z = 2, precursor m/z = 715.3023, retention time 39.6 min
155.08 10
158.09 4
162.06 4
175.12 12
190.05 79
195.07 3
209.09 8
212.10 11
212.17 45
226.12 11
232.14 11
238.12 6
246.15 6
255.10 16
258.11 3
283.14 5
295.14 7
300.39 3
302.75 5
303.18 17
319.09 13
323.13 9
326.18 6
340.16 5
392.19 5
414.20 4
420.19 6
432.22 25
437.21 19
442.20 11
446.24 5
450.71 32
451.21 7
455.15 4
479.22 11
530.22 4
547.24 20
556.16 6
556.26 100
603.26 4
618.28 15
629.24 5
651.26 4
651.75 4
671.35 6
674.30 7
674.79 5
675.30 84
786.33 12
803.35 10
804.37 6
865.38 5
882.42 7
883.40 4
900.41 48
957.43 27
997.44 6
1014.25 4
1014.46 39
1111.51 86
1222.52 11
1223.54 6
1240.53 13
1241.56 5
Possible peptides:
#1 (+42.01)-M(+15.99)EPGGPQGADEAGR (very high)
Chemical formula: C56H88N18O24S; Calculated monoisotopic mass: 1428.5940 Da; Error: -2.7 ppm; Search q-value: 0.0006; Source protein: Uncharacterized protein (CHLRE_06g295600v5, A0A2K3DQK0); Position in protein: 1-14; Organism: Chlamydomonas reinhardtii; Order taken from the database: none
Labelled peaks:
155.08 10 int. PG
158.09 4 y1-NH3+
162.06 4 a1+
175.12 12 y1+
190.05 79 b1+
195.07 3 ?
209.09 8 ?
212.10 11 int. PGG
212.17 45 ?
226.12 11 int. PQ
232.14 11 y2+
238.12 6 ?
246.15 6 ?
255.10 16 b2-CH4SO+
258.11 3 int. EAG
283.14 5 int. GPQ
295.14 7 ?
300.39 3 ?
302.75 5 ?
303.18 17 y3+
319.09 13 b2+
323.13 9 ?
326.18 6 ?
340.16 5 int. GGPQ
392.19 5 ?
414.20 4 ?
420.19 6 ?
432.22 25 y4+
437.21 19 int. PGGPQ
442.20 11 y9-NH3++
446.24 5 ?
450.71 32 y9++
451.21 7 ?
455.15 4 ?
479.22 11 y10++
530.22 4 y5-NH3+
547.24 20 y5+
556.16 6 ?
556.26 100 y12++
603.26 4 ?
618.28 15 y6+
629.24 5 ?
651.26 4 ?
651.75 4 ?
671.35 6 ?
674.30 7 ?
674.79 5 ?
675.30 84 y7+
786.33 12 y8-NH3+
803.35 10 y8+
804.37 6 ?
865.38 5 ?
882.42 7 ?
883.40 4 ?
900.41 48 y9+
957.43 27 y10+
997.44 6 y11-NH3+
1014.25 4 ?
1014.46 39 y11+
1111.51 86 y12+
1222.52 11 ?
1223.54 6 ?
1240.53 13 ?
1241.56 5 ?

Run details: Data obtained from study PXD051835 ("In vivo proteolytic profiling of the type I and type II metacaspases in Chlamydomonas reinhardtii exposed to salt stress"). The sample was prepared from Chlamydomonas reinhardtii. Sample conditions: material: cells; extract: N-terminal peptides enriched by strong cation exchange; mix: wild type (light label) and metacaspase mutant (heavy label). The digest was prepared with trypsin. Instrument: Q Exactive HF; fragmentation: HCD.